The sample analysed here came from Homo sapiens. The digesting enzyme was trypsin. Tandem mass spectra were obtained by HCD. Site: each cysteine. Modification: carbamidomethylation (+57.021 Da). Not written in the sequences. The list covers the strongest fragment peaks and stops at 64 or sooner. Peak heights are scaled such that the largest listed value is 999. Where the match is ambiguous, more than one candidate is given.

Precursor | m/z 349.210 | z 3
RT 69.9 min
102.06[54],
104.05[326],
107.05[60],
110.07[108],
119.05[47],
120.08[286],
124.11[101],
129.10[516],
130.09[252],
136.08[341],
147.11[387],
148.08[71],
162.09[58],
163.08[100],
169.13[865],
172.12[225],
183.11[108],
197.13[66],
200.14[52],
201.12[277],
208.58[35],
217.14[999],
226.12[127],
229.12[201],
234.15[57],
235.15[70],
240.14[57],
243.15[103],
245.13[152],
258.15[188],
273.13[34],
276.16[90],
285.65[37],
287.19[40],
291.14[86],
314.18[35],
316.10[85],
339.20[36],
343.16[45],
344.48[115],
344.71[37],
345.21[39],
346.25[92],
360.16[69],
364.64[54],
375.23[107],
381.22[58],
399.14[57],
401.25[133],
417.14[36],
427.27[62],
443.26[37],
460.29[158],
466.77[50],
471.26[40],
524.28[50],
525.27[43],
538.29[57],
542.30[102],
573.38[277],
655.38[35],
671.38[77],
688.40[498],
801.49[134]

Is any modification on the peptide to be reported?
None.

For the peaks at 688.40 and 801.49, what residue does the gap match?
Delta = 113.09; match: leucine or isoleucine (L/I) (residue mass 113.08).

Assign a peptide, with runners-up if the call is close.
LMLDLNKAK, firm

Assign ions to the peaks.
M immonium 104.05; y1-H2O 129.10; y1-NH3 130.09; y1 147.11; y2-H2O 200.14; y2-NH3 201.12; a2 217.14; internal LD 229.12; internal NK 243.15; b2 245.13; y5^2 287.19; internal NKA 314.18; internal DLN 343.16; y6^2 344.71; y3 346.25; internal MLD 360.16; y7^2 401.25; internal LNKA 427.27; y4-NH3 443.26; y4 460.29; y8^2 466.77; internal DLNK 471.26; y5 573.38; y6-NH3 671.38; y6 688.40; y7 801.49

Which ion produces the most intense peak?
Assignment for m/z 217.14: a2, i.e. the first 2 residues (LM), charge 1+, minus CO.